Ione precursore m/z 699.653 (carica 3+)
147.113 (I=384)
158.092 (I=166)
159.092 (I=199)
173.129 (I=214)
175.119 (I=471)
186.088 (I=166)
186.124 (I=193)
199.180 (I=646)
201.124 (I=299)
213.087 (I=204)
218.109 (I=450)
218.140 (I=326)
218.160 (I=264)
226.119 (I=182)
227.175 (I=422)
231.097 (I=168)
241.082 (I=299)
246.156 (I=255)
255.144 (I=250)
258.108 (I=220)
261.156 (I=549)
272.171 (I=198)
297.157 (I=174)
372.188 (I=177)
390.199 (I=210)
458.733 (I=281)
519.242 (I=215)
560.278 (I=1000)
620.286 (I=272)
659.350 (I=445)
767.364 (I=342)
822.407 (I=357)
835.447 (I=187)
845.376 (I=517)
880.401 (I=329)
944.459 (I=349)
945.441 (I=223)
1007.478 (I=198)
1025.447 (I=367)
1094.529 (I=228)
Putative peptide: LSETHGYGVQEEFTEENK
Confidence in the match: 99%
Runners-up: none found
Matched intensity: 31%; Bonds covered: 10 of 17; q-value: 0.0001; Protein: Nesprin-2 (SYNE2, Q8WXH0); Position in protein: 1410-1427; Neutral mass: 2095.937 Da; Order not fixed by the main ion series: L1-S2, E3-G8
Fragment annotation:
- y1, 147.113
- a2, 173.129
- b2, 201.124
- y2, 261.156
- y3-H2O, 372.188
- y3, 390.199
- y4, 519.242
- y5, 620.286
- y6, 767.364
- b8, 845.376
- b9, 944.459
- y8, 1025.447

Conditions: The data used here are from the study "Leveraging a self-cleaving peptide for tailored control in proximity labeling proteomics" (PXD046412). organism=Homo sapiens. Proteins were digested with trypsin. Mass spectrometer used: Q Exactive HF. Fragment peaks have been charge-reduced to 1+ wherever their charge could be determined.